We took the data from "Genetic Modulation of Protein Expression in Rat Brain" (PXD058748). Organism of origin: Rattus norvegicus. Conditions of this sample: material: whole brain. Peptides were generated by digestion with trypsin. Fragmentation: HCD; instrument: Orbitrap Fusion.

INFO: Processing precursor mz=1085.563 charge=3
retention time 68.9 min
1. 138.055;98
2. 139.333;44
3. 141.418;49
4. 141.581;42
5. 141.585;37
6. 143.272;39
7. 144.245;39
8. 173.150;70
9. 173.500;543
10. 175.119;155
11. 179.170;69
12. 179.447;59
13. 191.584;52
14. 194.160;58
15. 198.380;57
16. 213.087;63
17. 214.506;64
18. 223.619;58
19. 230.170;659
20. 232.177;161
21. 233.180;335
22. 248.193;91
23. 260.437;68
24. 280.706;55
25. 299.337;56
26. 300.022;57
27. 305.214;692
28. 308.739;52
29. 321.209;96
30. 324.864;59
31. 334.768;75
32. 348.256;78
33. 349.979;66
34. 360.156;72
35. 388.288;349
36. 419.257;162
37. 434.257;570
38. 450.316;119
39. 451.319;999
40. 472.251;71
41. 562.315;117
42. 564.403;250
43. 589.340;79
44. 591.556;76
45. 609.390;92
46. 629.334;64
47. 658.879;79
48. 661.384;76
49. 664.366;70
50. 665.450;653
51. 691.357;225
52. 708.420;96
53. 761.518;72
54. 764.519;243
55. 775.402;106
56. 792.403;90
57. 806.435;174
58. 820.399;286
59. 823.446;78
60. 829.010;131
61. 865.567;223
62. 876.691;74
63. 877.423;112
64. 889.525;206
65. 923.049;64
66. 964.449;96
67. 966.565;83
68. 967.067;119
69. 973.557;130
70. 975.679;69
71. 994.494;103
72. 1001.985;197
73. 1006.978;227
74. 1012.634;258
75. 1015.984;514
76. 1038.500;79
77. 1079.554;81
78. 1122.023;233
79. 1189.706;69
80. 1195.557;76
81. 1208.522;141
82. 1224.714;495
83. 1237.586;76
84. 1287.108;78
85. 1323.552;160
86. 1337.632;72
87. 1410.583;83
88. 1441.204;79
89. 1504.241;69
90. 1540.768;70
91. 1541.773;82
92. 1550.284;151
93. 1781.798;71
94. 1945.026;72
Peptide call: [TMTpro]-EQEEGSEDDSSTK[TMTpro]PDFTVTLK[TMTpro]
Est. probability: 99%
Calculated monoisotopic mass: 3253.6659 Da
Cleavages seen: 17 of 20
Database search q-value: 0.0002
Organism: Rattus norvegicus
Neutral mass: 3253.667 Da
Residues the ladder does not order: E7-D8, S11-T12, P14-D15
Assignments:
m/z 213.087: int. PD
m/z 305.214: intact tag
m/z 360.156: int. PDF
m/z 434.257: b1
m/z 451.319: y1
m/z 562.315: b2
m/z 564.403: y2
m/z 665.450: y3
m/z 691.357: b3
m/z 708.420: int. SSTK[TMTpro]
m/z 764.519: y4
m/z 792.403: a4
m/z 820.399: b4
m/z 829.010: y9++
m/z 865.567: y5
m/z 877.423: b5
m/z 923.049: y11++
m/z 964.449: b6
m/z 966.565: y12++
m/z 967.067: y12++ isotope
m/z 1006.978: b13-H2O++
m/z 1012.634: y6
m/z 1015.984: b13++
m/z 1079.554: prec-H2O+++
m/z 1122.023: b15++
m/z 1195.557: b16++
m/z 1208.522: b8
m/z 1224.714: y8
m/z 1287.108: b18-NH3++
m/z 1323.552: b9
m/z 1337.632: b19-NH3++
m/z 1410.583: b10